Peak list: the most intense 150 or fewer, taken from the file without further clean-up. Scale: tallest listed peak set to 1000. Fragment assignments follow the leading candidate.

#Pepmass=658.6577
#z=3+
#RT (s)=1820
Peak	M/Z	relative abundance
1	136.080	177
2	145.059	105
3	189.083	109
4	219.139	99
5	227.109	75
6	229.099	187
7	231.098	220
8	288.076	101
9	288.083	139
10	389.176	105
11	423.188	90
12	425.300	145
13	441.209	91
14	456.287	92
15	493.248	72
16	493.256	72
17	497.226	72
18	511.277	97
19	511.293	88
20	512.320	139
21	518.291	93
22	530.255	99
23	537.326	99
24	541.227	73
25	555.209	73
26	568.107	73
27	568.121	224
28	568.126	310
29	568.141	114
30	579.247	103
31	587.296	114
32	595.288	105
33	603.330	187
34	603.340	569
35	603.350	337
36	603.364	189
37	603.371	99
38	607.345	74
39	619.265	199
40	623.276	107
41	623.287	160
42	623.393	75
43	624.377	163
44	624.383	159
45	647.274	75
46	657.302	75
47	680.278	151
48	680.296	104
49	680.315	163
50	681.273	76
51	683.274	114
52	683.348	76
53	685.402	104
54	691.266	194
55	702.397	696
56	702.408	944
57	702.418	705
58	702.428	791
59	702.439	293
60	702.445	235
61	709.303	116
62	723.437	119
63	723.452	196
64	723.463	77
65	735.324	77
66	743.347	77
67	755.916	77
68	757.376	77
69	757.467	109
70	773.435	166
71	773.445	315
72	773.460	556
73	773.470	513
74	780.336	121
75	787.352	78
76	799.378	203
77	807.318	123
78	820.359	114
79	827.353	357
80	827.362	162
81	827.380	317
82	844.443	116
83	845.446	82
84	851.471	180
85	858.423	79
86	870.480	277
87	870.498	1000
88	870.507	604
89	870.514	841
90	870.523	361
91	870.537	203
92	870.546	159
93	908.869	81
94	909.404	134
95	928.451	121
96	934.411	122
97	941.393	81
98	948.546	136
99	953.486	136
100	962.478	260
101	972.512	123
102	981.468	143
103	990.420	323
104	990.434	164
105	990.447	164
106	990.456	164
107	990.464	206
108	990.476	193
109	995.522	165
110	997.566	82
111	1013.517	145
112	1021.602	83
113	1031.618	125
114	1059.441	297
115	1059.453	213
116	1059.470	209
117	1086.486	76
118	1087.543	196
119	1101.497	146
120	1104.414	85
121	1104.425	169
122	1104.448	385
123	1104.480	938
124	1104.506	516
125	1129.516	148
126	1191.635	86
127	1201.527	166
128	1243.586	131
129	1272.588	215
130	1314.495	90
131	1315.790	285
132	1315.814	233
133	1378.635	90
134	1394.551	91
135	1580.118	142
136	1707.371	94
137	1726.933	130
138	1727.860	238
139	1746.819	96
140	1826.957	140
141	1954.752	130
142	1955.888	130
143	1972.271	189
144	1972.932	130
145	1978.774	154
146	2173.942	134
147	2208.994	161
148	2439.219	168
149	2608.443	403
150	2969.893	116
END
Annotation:
- 603.350: y5
- 702.418: y6
- 773.445: y7
- 870.507: y8
- 288.083: b3
- 623.276: b6
- 680.315: b7
- 827.362: b8
- 990.434: b9
- 1104.480: b10
- 1201.527: b11
- 1272.588: b12
- 1727.860: b16
- 1826.957: b17
- 685.402: y6-NH3
- 1086.486: b10-H2O
- 799.378: b15-NH3++
- 145.059: a2
- 595.288: a6
Putative IDs: {"DGDVVHGFYNPAVSRIVE": "firm, 99%"}
Calculated monoisotopic mass: 1972.9643 Da
Mass error: -6.6 ppm
Explained intensity: 17%
Bond coverage: 11 of 17
Taxon: Homo sapiens
Neutral mass: 1972.951 Da
Stretches of unproven order: D1-D3, V4-H6, S14-I16

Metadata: Derived from Homo sapiens. The sample: run type: fraction series; strain: IHW09100; material: HLA-homozygous B lymphoblastoid cells; medium: RPMI with 15% fetal bovine serum and sodium pyruvate; extract: HLA-DQ-bound peptides (SPVL3 antibody affinity eluate); fraction: RP-HPLC fraction 22. The peptides under study were measured in the absence of a protease digestion step. Instrument | TripleTOF 5600.